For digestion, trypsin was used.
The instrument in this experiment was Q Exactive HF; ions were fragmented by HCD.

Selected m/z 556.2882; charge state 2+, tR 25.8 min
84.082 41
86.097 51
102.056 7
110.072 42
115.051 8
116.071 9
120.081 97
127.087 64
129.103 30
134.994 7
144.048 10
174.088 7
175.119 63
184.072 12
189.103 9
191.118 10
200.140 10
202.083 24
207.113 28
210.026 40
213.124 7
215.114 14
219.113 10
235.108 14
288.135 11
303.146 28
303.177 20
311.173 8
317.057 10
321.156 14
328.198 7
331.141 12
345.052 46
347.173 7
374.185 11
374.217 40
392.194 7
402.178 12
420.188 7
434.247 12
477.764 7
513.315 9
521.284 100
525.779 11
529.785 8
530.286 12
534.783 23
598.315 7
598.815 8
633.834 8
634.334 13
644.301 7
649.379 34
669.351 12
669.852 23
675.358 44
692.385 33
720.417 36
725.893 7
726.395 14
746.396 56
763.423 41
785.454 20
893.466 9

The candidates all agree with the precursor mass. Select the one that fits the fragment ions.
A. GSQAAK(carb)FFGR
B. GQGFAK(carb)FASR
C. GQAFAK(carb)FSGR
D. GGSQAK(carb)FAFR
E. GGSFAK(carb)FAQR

Select E (GGSFAK(carb)FAQR).

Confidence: fairly high
Fragment annotation:
ion	m/z
y4	521.284
imm(F)	120.081
y1	175.119
y6-NH3	746.396
y5-NH3	675.358
y6	763.423
y3	374.217
y5	692.385
SF-CO internal	207.113
b3	202.083
y2	303.177
SF internal	235.108
b5-H2O	402.178
b3-H2O	184.072
b4-H2O	331.141
FA internal	219.113
FA-CO internal	191.118
y7-NH3	893.466
b2	115.051
a5	392.194
FAQ internal	347.173
a3	174.088
b5	420.188